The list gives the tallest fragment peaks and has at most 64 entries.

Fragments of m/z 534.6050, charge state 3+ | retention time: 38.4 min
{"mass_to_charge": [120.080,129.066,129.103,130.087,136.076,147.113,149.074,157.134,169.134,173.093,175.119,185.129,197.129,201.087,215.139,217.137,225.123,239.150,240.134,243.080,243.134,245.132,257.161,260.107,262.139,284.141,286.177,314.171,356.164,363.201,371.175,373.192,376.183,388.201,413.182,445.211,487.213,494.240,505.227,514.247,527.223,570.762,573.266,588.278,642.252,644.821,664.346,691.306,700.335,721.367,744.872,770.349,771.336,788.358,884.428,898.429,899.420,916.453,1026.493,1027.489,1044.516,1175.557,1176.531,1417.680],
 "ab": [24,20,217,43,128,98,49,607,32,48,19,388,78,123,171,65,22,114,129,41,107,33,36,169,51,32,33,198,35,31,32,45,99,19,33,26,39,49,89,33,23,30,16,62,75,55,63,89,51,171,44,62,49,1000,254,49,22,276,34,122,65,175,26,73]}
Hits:
  LAEIMQKPWENDK (0.99)
Modifications: none
Theoretical neutral mass: 1600.7919 Da
Mass error: +0.8 ppm
Matched intensity: 79%
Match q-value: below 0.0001
Protein match: V-type proton ATPase subunit H (SMACR_04272, A0A8S9A232)
Position in protein: 406-418
Observed mass: 1600.793 Da
Order not fixed by the main ion series: none
Peak assignments: y1-18 = 129.10; y1-17 = 130.09; y1 = 147.11; a2 = 157.13; int(AE-28) = 173.09; b2 = 185.13; int(AE) = 201.09; int(EI-28) = 215.14; int(IM-28) = 217.14; int(EI-18) = 225.12; int(EI) = 243.13; int(IM) = 245.13; int(QK) = 257.16; int(MQ) = 260.11; y2 = 262.14; int(PW) = 284.14; a3 = 286.18; b3 = 314.17; int(IMQ) = 373.19; y3 = 376.18; int(MQK) = 388.20; int(PWE) = 413.18; int(AEIM) = 445.21; y4-18 = 487.21; y4 = 505.23; y8-17^2 = 514.25; int(PWEN) = 527.22; y9^2 = 588.28; int(PWEND) = 642.25; y10^2 = 644.82; y5 = 691.31; y11-18^2 = 700.34; y12^2 = 744.87; y6-18 = 770.35; y6-17 = 771.34; y6 = 788.36; y7-18 = 898.43; y7-17 = 899.42; y7 = 916.45; y8-18 = 1026.49; y8-17 = 1027.49; y8 = 1044.52; y9 = 1175.56; y11 = 1417.68

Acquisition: Sample source (organism): Sordaria macrospora. The enzyme used for digestion was trypsin.